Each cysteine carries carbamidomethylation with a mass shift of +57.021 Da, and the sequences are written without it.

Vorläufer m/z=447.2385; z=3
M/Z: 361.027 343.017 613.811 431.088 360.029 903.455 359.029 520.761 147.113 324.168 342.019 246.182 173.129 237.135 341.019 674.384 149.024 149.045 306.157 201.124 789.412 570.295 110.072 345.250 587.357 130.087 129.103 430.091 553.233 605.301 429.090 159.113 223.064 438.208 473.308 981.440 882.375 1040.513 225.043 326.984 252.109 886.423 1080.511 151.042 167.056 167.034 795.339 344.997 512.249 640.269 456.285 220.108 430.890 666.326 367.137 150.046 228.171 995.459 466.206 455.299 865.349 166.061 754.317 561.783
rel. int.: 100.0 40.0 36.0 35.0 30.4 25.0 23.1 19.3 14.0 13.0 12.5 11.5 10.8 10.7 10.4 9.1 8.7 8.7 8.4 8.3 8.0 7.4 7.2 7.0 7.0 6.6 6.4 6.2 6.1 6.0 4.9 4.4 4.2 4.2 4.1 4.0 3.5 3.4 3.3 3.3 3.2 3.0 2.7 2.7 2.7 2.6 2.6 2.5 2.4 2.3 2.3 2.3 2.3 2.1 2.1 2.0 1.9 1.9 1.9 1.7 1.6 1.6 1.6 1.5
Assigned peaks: H immonium at 110.072, y1-H2O+ at 129.103, y1-NH3+ at 130.087, y1+ at 147.113, y3++ at 173.129, b2+ at 201.124, y2-H2O+ at 228.171, y2+ at 246.182, int SVH-H2O at 306.157, int SVH at 324.168, y3+ at 345.250, int HND at 367.137, int SVHN at 438.208, y4-H2O+ at 455.299, y4-NH3+ at 456.285, int VHND at 466.206, y4+ at 473.308, y9-NH3++ at 512.249, y9++ at 520.761, y10-NH3++ at 561.783, y10++ at 570.295, y5+ at 587.357, y11-NH3++ at 605.301, y11++ at 613.811, b6+ at 666.326, y6+ at 674.384, y7+ at 789.412, y8-NH3+ at 886.423, y8+ at 903.455, b9+ at 995.459, y9+ at 1040.513
Match: ISVHNDSNQVVK
Match probability: 99%
PTMs: none; Mass error: +3.3 ppm; Source protein: Trafficking protein particle complex subunit 13 (TRAPPC13, A5PLN9)

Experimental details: Taxon: Homo sapiens. Dissociation method: HCD.